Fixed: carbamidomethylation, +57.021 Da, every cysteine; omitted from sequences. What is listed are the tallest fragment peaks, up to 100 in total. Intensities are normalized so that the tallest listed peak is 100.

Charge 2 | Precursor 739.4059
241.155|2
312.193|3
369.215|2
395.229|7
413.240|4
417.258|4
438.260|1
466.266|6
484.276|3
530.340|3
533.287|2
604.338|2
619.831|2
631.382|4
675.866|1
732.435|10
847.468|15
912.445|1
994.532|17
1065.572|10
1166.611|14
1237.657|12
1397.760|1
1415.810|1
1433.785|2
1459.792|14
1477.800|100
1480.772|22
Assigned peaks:
  417.258 y4
  530.340 y5
  631.382 y6
  732.435 y7
  847.468 y8
  994.532 y9
  1065.572 y10
  533.287 y10^2
  1166.611 y11
  1237.657 y12
  675.866 y13^2
  241.155 b2
  312.193 b3
  413.240 b4
  484.276 b5
  395.229 b4-H2O
  466.266 b5-H2O
  1477.800 precursor
Top candidate: [Formyl]-VLATAFDTTLGGRK - 0.85
PTMs: formylation on the N-terminus
Elemental formula: C65H108N18O21
Calculated monoisotopic mass: 1476.7936 Da
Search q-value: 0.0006
Protein: Heat shock 70 kDa protein 4 (Hspa4, Q61316)
Protein positions: 222-235
Species: Mus musculus
Precursor neutral mass: 1476.797 Da
Order not shown by the fragments: G11-K14

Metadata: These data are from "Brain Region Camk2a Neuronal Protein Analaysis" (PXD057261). Sample from Mus musculus. Conditions of this sample: extract: BONCAT-labelled protein enrichment (DBCO beads). Enzyme: trypsin. The data come from timsTOF Pro.